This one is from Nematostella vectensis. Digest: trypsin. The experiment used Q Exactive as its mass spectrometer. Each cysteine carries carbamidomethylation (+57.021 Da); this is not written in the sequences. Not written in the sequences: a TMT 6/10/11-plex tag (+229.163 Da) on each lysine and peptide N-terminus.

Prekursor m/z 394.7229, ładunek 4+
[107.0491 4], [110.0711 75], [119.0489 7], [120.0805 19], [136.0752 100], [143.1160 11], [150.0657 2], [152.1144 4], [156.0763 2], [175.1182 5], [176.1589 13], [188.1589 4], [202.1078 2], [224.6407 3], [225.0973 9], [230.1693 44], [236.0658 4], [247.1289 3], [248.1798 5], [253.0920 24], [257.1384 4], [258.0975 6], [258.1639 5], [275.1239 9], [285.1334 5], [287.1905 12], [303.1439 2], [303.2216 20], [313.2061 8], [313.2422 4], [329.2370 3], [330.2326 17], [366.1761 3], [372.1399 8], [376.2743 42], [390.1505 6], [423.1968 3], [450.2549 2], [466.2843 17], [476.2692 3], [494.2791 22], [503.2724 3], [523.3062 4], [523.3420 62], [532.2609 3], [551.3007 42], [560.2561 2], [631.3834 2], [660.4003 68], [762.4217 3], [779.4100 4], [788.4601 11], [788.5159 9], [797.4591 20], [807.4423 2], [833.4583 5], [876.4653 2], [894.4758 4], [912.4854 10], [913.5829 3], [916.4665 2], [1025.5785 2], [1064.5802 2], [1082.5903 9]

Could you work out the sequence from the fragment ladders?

The precursor at m/z 394.7229, charge 4+, has a neutral mass of 1574.862 Da.

From the C-terminus, the y series, with water plus one proton (19.018) as its origin:
y1 376.2743: +357.2565 = K(+229.16)
y2 523.3420: +147.0677 = F
y3 660.4003: +137.0583 = H
y4 797.4591: +137.0588 = H
y5 912.4854: +115.0263 = D
y6 1025.5785: +113.0931 = L/I
y7 1082.5903: +57.0118 = G
Final y -> MH+: 493.28 = perhaps T + Y, after taking off the terminal +229.16 (order unknown)

For the b series, read from the N-terminus and start from a proton (1.007):
b2 494.2791: +493.2718 = perhaps T + Y, after taking off the terminal +229.16 (order unknown)
b3 551.3007: +57.0216 = G
b5 779.4100: +228.1093 = perhaps D + L/I, or E + V, or M + P (order unknown)
b6 916.4665: +137.0565 = H
What remains between the final b ion and the whole peptide (MH+, less water)? 641.39 = a gap, left open

So far the sequence reads <gap 493.2718>GLDHHFK, with masses in place of the unread parts. Each L may be isoleucine.

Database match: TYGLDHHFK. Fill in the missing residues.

493.2718: [TMT6plex]-TY, 493.274 by calculation
Total: 1574.861 Da calculated, 1574.862 Da from the precursor.

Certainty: high, 99%
Ion assignments:
376.2743: y1
523.3420: y2
660.4003: y3
797.4591: y4
912.4854: y5
1025.5785: y6
1082.5903: y7
494.2791: b2
551.3007: b3
779.4100: b5
916.4665: b6
894.4758: y5-H2O
1064.5802: y7-H2O
476.2692: b2-H2O
303.2216: a1
466.2843: a2
523.3062: a3
225.0973: int(DH-CO)
247.1289: int(HH-CO)
253.0920: int(DH)
257.1384: int(HF-CO)
275.1239: int(HH)
285.1334: int(HF)
366.1761: int(LDH)
390.1505: int(DHH)
423.1968: int(GLDH)
110.0711: imm(H)
120.0805: imm(F)
136.0752: imm(Y)
230.1693: cleaved tag